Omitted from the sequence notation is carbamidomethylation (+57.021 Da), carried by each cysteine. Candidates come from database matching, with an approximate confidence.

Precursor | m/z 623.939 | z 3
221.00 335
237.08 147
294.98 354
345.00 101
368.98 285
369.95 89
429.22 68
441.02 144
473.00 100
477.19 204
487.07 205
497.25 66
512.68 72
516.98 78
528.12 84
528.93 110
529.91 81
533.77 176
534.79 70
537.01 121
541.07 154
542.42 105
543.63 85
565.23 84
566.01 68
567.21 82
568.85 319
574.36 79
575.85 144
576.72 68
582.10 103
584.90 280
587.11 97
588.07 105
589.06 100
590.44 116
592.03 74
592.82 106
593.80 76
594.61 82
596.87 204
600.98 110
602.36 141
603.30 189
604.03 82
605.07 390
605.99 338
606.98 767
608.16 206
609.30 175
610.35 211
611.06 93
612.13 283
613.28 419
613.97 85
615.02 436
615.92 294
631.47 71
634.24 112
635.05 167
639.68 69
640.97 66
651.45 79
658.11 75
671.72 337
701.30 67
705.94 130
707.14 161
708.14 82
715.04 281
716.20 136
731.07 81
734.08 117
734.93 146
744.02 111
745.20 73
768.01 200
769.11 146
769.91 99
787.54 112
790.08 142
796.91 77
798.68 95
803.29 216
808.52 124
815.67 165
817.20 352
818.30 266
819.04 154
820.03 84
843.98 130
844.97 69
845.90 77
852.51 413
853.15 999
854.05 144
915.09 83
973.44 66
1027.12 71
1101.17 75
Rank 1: NDM[Oxidation]VEYFGEQLSGFAF [fairly high, 90%]
Mods: oxidation on M3 | Calculated mass: 1868.7927 Da | Share of listed intensity explained: 17% | Backbone bonds with an ion: 6 of 15 | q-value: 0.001 | Precursor neutral mass: 1868.795 Da | Cleavage: one end was not made by the enzyme | Order not shown by the fragments: N1-E5, Y6-Q10, S12-G13
Assignments: 237.08: y2, 528.12: y5, 605.07: b5, 615.02: b10(2+), 671.72: b11(2+), 744.02: b13(2+), 817.20: b14(2+), 853.15: b15(2+)

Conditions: enzyme=trypsin. Fragmentation | CID. The fragment scans are low resolution (about ±0.5 m/z).